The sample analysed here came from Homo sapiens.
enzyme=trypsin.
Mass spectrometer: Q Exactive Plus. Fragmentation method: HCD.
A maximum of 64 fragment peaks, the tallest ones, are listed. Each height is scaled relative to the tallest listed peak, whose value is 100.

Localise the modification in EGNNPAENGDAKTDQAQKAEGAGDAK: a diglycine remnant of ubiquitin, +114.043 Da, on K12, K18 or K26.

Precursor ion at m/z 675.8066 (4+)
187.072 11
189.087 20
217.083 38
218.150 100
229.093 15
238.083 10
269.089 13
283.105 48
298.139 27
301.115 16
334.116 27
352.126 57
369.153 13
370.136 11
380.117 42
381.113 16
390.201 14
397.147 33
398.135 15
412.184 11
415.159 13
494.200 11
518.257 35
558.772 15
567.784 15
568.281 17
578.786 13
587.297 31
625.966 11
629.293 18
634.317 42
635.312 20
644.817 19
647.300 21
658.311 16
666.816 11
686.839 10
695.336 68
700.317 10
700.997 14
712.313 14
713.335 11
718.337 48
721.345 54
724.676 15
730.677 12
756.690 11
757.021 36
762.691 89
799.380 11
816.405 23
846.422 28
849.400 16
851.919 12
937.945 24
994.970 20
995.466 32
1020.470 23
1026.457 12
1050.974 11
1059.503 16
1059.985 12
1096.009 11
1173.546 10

Evidence: y12++ at 587.297, y13++ at 644.817 and y14++ at 695.336. Fits K12. Does not fit K18. Compatible with y2 at 218.150, y14++ at 695.336 and y8 at 718.337: K12. Not compatible: K26. The site is K12: EGNNPAENGDAK[GG]TDQAQKAEGAGDAK.

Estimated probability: 0.99
Labelled peaks: 218.150 is y2, 390.201 is y4, 518.257 is y6, 647.300 is y7, 718.337 is y8, 587.297 is y12++, 644.817 is y13++, 695.336 is y14++, 816.405 is y15++, 851.919 is y16++, 568.281 is y16+++, 937.945 is y18++, 994.970 is y19++, 1059.503 is y20++, 762.691 is y22+++, 187.072 is b2, 301.115 is b3, 415.159 is b4, 629.293 is y7-H2O, 578.786 is y12-NH3++, 1050.974 is y20-NH3++, 283.105 is b3-H2O, 397.147 is b4-H2O, 398.135 is b4-NH3, 494.200 is b5-H2O, 189.087 is internal TD-CO, 217.083 is internal TD, 229.093 is internal NN, 298.139 is internal PAE, 412.184 is internal NPAE, 995.466 is y19++ iso1